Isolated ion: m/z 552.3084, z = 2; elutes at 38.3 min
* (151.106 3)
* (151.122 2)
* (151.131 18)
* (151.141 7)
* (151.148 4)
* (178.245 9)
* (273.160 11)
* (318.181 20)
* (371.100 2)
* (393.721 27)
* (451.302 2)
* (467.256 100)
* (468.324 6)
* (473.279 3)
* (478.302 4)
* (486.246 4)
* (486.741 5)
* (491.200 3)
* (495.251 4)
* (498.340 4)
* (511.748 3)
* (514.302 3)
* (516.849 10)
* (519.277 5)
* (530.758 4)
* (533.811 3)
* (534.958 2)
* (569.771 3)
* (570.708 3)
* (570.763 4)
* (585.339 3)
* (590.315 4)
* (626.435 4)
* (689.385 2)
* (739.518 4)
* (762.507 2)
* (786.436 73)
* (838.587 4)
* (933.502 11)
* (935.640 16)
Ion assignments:
mz,ion
519.277,y5+
590.315,y6+
689.385,y7+
786.436,y8+
393.721,y8++
933.502,y9+
467.256,y9++
318.181,b3+
514.302,b5+
585.339,b6+
Top hit: AVFPVAPTSSK
Confidence: 0.99
Monoisotopic mass: 1102.6023 Da | Error: -0.0 ppm | Matched intensity: 61% | Bond coverage: 5 of 10 | Protein: Ubiquitin-associated protein 2-like (UBAP2L, Q14157) | Position in protein: 929-939 | Species: Homo sapiens | Precursor neutral mass: 1102.602 Da

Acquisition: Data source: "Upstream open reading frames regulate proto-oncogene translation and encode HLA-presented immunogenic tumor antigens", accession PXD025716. The sample under study is from Homo sapiens. The sample: material: CD34-enriched hematopoietic progenitor cells from mobilized blood; clinical group: benign (no hematological malignancy); extract: HLA class I peptides (W6/32 immunoaffinity); method: nano-LC-MS/MS, Orbitrap Fusion Lumos, CID, positive. No protease was used to prepare these peptides. The method of fragmentation was CID.